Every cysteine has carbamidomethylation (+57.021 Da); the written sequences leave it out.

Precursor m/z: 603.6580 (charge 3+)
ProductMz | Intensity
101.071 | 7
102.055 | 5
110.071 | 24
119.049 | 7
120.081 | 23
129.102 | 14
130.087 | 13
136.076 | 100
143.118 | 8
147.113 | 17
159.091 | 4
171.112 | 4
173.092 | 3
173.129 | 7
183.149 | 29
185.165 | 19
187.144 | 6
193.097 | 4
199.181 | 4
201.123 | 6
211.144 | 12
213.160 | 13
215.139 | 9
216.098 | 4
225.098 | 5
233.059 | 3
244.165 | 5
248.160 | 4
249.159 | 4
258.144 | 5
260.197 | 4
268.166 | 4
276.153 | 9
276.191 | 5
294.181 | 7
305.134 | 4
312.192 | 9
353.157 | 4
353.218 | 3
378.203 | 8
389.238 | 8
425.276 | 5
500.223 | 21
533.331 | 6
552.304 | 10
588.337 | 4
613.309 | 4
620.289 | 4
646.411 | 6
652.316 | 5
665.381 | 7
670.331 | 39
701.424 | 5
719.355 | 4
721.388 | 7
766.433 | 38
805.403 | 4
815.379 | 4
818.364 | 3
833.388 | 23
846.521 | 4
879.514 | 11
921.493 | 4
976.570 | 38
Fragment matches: 147.113 = y1, 276.153 = y2, 389.238 = y3, 552.304 = y4, 665.381 = y5, 766.433 = y6, 879.514 = y7, 976.570 = y8, 225.098 = b2, 353.157 = b3, 500.223 = b4, 613.309 = b5, 670.331 = b6, 833.388 = b7, 129.102 = y1-H2O, 130.087 = y1-NH3, 258.144 = y2-H2O, 652.316 = b6-H2O, 815.379 = b7-H2O, 805.403 = a7, 143.118 = int IG-CO, 171.112 = int IG, 183.149 = int PI-CO, 187.144 = int IT-CO, 211.144 = int PI, 215.139 = int IT, 216.098 = int SQ, 294.181 = int PIT-H2O, 312.192 = int PIT, 378.203 = int TLY, 425.276 = int PITL, 588.337 = int PITLY, 701.424 = int PITLYI, 101.071 = Imm-Q, 102.055 = Imm-E, 110.071 = Imm-H, 120.081 = Imm-F, 136.076 = Imm-Y
Suggested sequence: HSQFIGYPITLYIEK
P(correct): 0.99
Elemental formula: C87H129N19O23; Theoretical neutral mass: 1807.9509 Da; Bonds covered: 13 of 14; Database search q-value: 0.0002; From protein: Heat shock protein HSP 90-alpha 1 (hsp90a.1, Q90474); Position in protein: 207-221; Protein's organism: Danio rerio; Observed mass: 1807.952 Da; Order not fixed by the main ion series: H1-S2

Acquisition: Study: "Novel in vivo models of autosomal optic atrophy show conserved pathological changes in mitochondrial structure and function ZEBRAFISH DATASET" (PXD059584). Origin (species): Danio rerio. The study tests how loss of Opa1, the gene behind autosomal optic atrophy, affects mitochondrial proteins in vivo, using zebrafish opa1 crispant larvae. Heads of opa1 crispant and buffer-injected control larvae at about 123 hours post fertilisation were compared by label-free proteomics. The sample: material: larval heads. The digesting enzyme was trypsin. For these measurements the instrument was Q Exactive. Processing: isotope clusters collapsed and converted to charge 1; other peaks left as measured.